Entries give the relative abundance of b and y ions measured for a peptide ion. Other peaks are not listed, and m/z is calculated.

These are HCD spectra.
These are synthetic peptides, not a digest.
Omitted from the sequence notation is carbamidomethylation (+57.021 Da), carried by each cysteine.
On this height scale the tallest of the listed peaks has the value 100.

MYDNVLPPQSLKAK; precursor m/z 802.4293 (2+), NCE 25
147.113 2 y1
218.150 2 y2
295.111 3 b2
346.245 1 y3
410.138 4 b3
434.766 2 y8 2+
524.181 6 b4
546.361 2 y5
597.864 4 y11 2+
623.249 20 b5
655.377 5 y12 2+
736.333 14 b6
736.909 3 y13 2+
771.472 4 y7
868.525 100 y8
981.609 37 y9
1080.678 3 y10
1194.720 3 y11
1309.747 6 y12
1457.746 2 b13

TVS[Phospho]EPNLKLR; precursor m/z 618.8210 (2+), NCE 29
175.119 12 y1
201.123 60 b2
288.203 9 y2
368.122 4 b3
370.742 18 y6 2+
416.298 9 y3
435.264 4 y7 2+
518.763 4 y8 2+
529.382 3 y4
643.425 8 y5
740.478 100 y6
869.520 15 y7
1036.519 8 y8

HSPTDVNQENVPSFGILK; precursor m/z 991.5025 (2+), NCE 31
147.113 11 y1
225.098 87 b2
260.197 24 y2
373.281 5 y3
423.199 4 b4
430.302 17 y4
538.226 13 b5
577.371 10 y5
611.278 8 b11 2+
637.294 14 b6
664.403 6 y6
751.337 6 b7
761.456 100 y7
805.366 4 b15 2+
860.524 10 y8
879.457 26 y16 2+
922.973 8 y17 2+
974.567 14 y9
1008.438 8 b9
1103.609 11 y10
1122.481 11 b10
1221.549 47 b11
1231.668 4 y11
1345.711 13 y12
1405.634 1 b13
1444.779 8 y13
1609.724 3 b15
1660.854 1 y15
1722.808 1 b16
1757.907 10 y16

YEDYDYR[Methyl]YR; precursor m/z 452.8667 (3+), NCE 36
175.119 13 y1
254.653 1 y3 2+
293.113 2 b2
336.185 100 y4 2+
338.182 10 y2
393.698 4 y5 2+
475.230 31 y6 2+
532.743 21 y7 2+
597.265 17 y8 2+